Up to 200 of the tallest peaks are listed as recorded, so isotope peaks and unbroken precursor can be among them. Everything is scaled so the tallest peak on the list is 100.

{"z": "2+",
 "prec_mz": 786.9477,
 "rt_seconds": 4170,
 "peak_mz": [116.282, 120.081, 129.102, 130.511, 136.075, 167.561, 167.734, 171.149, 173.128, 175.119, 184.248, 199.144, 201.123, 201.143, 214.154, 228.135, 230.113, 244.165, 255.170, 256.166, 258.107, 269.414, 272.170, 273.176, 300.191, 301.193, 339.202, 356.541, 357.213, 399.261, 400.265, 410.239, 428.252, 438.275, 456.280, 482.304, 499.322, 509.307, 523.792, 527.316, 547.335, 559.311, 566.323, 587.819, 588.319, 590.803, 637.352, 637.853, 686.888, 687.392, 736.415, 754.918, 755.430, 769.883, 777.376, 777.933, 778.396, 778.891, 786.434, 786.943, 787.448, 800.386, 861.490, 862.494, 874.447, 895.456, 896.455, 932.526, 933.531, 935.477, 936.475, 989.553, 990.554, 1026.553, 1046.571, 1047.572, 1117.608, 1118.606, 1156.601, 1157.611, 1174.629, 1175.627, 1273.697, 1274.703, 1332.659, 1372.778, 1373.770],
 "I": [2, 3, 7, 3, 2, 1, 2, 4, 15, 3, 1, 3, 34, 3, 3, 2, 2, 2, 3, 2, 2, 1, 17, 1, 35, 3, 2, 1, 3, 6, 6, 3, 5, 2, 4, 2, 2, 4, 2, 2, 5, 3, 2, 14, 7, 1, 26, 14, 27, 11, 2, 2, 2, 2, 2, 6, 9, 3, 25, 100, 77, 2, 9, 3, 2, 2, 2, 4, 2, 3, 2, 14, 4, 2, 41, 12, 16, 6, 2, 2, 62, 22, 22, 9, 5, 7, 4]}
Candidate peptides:
* TVVVGAGGASNIFKPR: very high, 99%
Mods: none | Monoisotopic mass: 1571.8784 Da | Mass error: +1.6 ppm | Matched intensity: 87% | Bonds covered: 13 of 15 | Measured neutral mass: 1571.881 Da | Stretches of unproven order: S10-I12
Interpreted peaks:
120.081  immonium F
171.149  int. VV-CO
173.128  a2
175.119  y1
199.144  int. VV
201.123  b2
228.135  int. NI
256.166  int. VVG
272.170  y2
273.176  y2+i
300.191  b3
301.193  b3+i
399.261  b4
400.265  y3
438.275  b5-H2O
456.280  b5
499.322  a6
509.307  b6-H2O
523.792  y10^2
527.316  b6
547.335  y4
559.311  y11^2
566.323  b7-H2O
587.819  y12^2
588.319  y12^2+i
637.352  y13^2
637.853  y13^2+i
686.888  y14^2
687.392  y14^2+i
736.415  y15^2
777.933  p-H2O^2
786.943  p^2
787.448  p^2+i
861.490  y7
862.494  y7+i
895.456  b11-H2O
896.455  b11-H2O+i
932.526  y8
933.531  y8+i
989.553  y9
990.554  y9+i
1026.553  b12
1046.571  y10
1047.572  y10+i
1117.608  y11
1118.606  y11+i
1156.601  b13-NH3
1157.611  y12-NH3
1174.629  y12
1175.627  y12+i
1273.697  y13
1274.703  y13+i
1372.778  y14
1373.770  y14+i

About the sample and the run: Experimental condition: organism: Loripes orbiculatus with symbionts (Candidatus Thiodiazotropha taylori, Shewanella sp.); material: gill tissue; setting: intertidal seagrass sediment. The protease here was trypsin. Data were collected with HCD fragmentation on Q Exactive HF.